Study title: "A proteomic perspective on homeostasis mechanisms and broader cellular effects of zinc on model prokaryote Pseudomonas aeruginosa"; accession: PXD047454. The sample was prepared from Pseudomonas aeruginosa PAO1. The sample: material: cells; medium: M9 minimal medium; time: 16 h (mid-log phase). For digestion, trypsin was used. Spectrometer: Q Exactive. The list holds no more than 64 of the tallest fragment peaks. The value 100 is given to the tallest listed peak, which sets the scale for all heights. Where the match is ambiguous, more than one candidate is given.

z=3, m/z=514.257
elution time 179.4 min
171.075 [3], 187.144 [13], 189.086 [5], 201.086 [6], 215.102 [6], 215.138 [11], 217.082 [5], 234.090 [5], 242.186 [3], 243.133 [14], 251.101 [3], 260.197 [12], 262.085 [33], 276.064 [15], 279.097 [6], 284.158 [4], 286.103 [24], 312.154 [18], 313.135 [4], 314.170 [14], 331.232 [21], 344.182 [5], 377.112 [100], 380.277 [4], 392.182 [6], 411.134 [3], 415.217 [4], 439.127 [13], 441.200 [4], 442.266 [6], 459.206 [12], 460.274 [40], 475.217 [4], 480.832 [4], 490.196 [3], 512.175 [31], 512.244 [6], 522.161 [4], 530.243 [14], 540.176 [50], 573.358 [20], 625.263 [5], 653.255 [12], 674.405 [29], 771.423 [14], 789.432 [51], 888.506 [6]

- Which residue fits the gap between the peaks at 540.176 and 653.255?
  The residue mass of leucine or isoleucine (L/I) is 113.084, which matches the gap of 113.079.

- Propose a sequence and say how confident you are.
  TC(cam)DYIVDTIEALK
Match confidence: 0.99
Other candidates: none close

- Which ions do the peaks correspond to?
  260.197 y2, 331.232 y3, 460.274 y4, 573.358 y5, 674.405 y6, 789.432 y7, 888.506 y8, 262.085 b2, 377.112 b3, 540.176 b4, 653.255 b5, 242.186 y2-H2O, 442.266 y4-H2O, 771.423 y7-H2O, 522.161 b4-H2O, 234.090 a2, 625.263 a5, 187.144 int(TI-CO), 189.086 int(DT-CO), 201.086 int(EA), 215.102 int(VD), 215.138 int(TI), 217.082 int(DT), 243.133 int(IE), 251.101 int(DY-CO), 276.064 int(C(cam)D), 279.097 int(DY), 314.170 int(IEA), 344.182 int(TIE), 392.182 int(DYI), 415.217 int(TIEA), 439.127 int(C(cam)DY), 459.206 int(DTIE)